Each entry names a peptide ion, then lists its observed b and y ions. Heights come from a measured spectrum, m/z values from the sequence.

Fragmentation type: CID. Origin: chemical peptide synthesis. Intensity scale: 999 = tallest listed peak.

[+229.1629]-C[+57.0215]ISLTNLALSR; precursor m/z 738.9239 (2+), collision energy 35
[262.151,30] = y(2)
[375.235,40] = y(3)
[390.201,699] = b(1)
[444.269,10] = y(8)++
[446.272,80] = y(4)
[503.285,340] = b(2)
[544.327,10] = y(10)++
[559.356,100] = y(5)
[590.317,330] = b(3)
[673.399,160] = y(6)
[703.401,290] = b(4)
[774.447,310] = y(7)
[804.449,200] = b(5)
[887.531,240] = y(8)
[918.492,549] = b(6)
[974.563,999] = y(9)
[1031.576,320] = b(7)
[1087.647,699] = y(10)
[1102.613,450] = b(8)
[1215.697,170] = b(9)
[1302.729,170] = b(10)

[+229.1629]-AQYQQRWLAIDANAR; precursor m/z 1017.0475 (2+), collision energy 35
[360.199,10] = y(3)
[429.266,50] = b(2)
[431.236,759] = y(4)
[546.263,80] = y(5)
[592.329,30] = b(3)
[593.328,60] = y(10)++
[595.817,10] = b(7)++
[652.359,30] = b(8)++
[657.357,10] = y(11)++
[659.347,30] = y(6)
[687.878,100] = b(9)++
[720.388,50] = b(4)
[721.387,20] = y(12)++
[730.384,80] = y(7)
[744.420,70] = b(10)++
[801.933,320] = b(11)++
[802.918,110] = y(13)++
[837.452,90] = b(12)++
[843.468,40] = y(8)
[848.446,50] = b(5)
[894.473,150] = b(13)++
[929.992,110] = b(14)++
[1004.547,30] = b(6)
[1029.548,100] = y(9)
[1190.627,20] = b(7)
[1303.711,50] = b(8)
[1313.707,10] = y(11)
[1374.748,30] = b(9)
[1487.832,100] = b(10)
[1602.859,999] = b(11)
[1604.829,250] = y(13)
[1673.896,20] = b(12)
[1787.939,20] = b(13)
[1858.976,60] = b(14)

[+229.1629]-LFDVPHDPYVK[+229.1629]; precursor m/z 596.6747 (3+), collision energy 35
[343.254,10] = b(1)
[368.234,70] = y(4)++
[376.276,130] = y(1)
[425.747,30] = y(5)++
[469.768,130] = b(6)++
[475.344,110] = y(2)
[490.323,20] = b(2)
[494.277,350] = y(6)++
[527.282,999] = b(7)++
[542.803,120] = y(7)++
[575.808,40] = b(8)++
[605.350,400] = b(3)
[638.407,50] = y(3)
[657.340,50] = b(9)++
[704.418,380] = b(4)
[706.874,50] = b(10)++
[735.460,919] = y(4)
[801.471,20] = b(5)
[850.487,130] = y(5)
[938.530,30] = b(6)
[987.546,20] = y(6)
[1053.557,50] = b(7)

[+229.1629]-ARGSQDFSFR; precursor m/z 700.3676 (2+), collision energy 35
[301.207,20] = b(1)
[322.187,20] = y(2)
[409.219,10] = y(3)
[422.727,100] = b(6)++
[457.308,40] = b(2)
[496.262,20] = b(7)++
[514.330,20] = b(3)
[539.778,80] = b(8)++
[550.268,20] = y(9)++
[556.288,999] = y(4)
[601.362,50] = b(4)
[613.312,80] = b(9)++
[671.315,250] = y(5)
[729.421,30] = b(5)
[799.373,10] = y(6)
[844.447,959] = b(6)
[886.405,20] = y(7)
[943.427,100] = y(8)
[991.516,20] = b(7)
[1078.548,20] = b(8)
[1225.616,100] = b(9)

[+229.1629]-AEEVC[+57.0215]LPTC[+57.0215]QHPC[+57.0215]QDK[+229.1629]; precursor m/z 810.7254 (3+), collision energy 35
[301.207,20] = b(1)
[376.276,220] = y(1)
[390.200,20] = y(4)++
[430.250,60] = b(2)
[438.726,90] = y(5)++
[491.303,50] = y(2)
[507.255,30] = y(6)++
[559.292,80] = b(3)
[619.361,90] = y(3)
[651.300,30] = y(8)++
[658.361,90] = b(4)
[701.824,20] = y(9)++
[750.350,120] = y(10)++
[777.866,200] = b(11)++
[779.392,140] = y(4)
[818.392,130] = b(5)
[826.392,20] = b(12)++
[876.445,999] = y(5)
[886.908,40] = y(12)++
[906.407,20] = b(13)++
[931.476,450] = b(6)
[936.442,60] = y(13)++
[970.437,30] = b(14)++
[1000.963,30] = y(14)++
[1013.504,60] = y(6)
[1027.950,100] = b(15)++
[1028.528,150] = b(7)
[1065.484,30] = y(15)++
[1129.576,70] = b(8)
[1141.562,10] = y(7)
[1289.607,30] = b(9)
[1301.593,10] = y(8)
[1402.641,10] = y(9)
[1417.665,130] = b(10)
[1499.693,30] = y(10)
[1554.724,50] = b(11)

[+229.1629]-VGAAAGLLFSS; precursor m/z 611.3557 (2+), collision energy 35
[193.082,48] = y(2)
[340.150,167] = y(3)
[453.234,190] = y(4)
[457.297,48] = b(3)
[528.334,119] = b(4)
[566.318,48] = y(5)
[599.371,71] = b(5)
[623.340,48] = y(6)
[656.393,95] = b(6)
[694.377,71] = y(7)
[765.414,71] = y(8)
[769.477,761] = b(7)
[882.561,999] = b(8)
[893.473,24] = y(10)
[1029.629,285] = b(9)

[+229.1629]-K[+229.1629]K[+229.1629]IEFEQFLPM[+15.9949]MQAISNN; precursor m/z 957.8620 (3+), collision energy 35
[334.136,20] = y(3)
[447.220,20] = y(4)
[593.910,30] = b(4)++
[646.315,10] = y(6)
[731.965,40] = b(6)++
[777.356,20] = y(7)
[795.995,70] = b(7)++
[869.529,400] = b(8)++
[926.071,999] = b(9)++
[974.597,10] = b(10)++
[1021.444,170] = y(9)
[1048.115,110] = b(11)++
[1113.635,110] = b(12)++
[1134.528,20] = y(10)
[1177.665,230] = b(13)++
[1213.183,310] = b(14)++
[1269.725,440] = b(15)++
[1281.597,10] = y(11)
[1313.241,80] = b(16)++
[1851.135,20] = b(9)

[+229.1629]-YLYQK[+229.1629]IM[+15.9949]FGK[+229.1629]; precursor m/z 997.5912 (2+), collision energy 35
[376.276,320] = y(1)
[393.234,310] = b(1)
[433.297,490] = y(2)
[506.318,420] = b(2)
[577.852,50] = b(5)++
[580.366,539] = y(3)
[599.375,60] = y(6)++
[634.394,70] = b(6)++
[663.404,869] = y(7)++
[669.381,509] = b(3)
[707.912,150] = b(7)++
[727.401,380] = y(4)
[744.936,160] = y(8)++
[781.446,130] = b(8)++
[797.440,460] = b(4)
[801.478,430] = y(9)++
[809.957,180] = b(9)++
[840.485,320] = y(5)
[1154.697,759] = b(5)
[1197.743,250] = y(6)
[1267.781,999] = b(6)
[1325.802,270] = y(7)
[1414.817,240] = b(7)
[1488.865,380] = y(8)
[1561.885,210] = b(8)
[1601.949,180] = y(9)
[1618.907,220] = b(9)

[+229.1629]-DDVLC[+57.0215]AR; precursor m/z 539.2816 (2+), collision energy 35
[175.119,110] = y(1)
[246.156,40] = y(2)
[345.197,240] = b(1)
[406.187,60] = y(3)
[460.224,999] = b(2)
[519.271,100] = y(4)
[559.292,260] = b(3)
[618.339,959] = y(5)
[672.377,440] = b(4)
[733.366,280] = y(6)
[832.407,250] = b(5)
[903.444,210] = b(6)

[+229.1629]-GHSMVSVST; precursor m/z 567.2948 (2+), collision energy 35
[207.098,71] = y(2)
[321.665,54] = b(4)++
[371.199,482] = b(5)++
[393.198,36] = y(4)
[414.715,303] = b(6)++
[424.251,36] = b(2)
[464.250,268] = b(7)++
[492.266,54] = y(5)
[507.766,999] = b(8)++
[511.283,54] = b(3)
[642.323,107] = b(4)
[741.392,285] = b(5)
[828.424,107] = b(6)
[927.492,196] = b(7)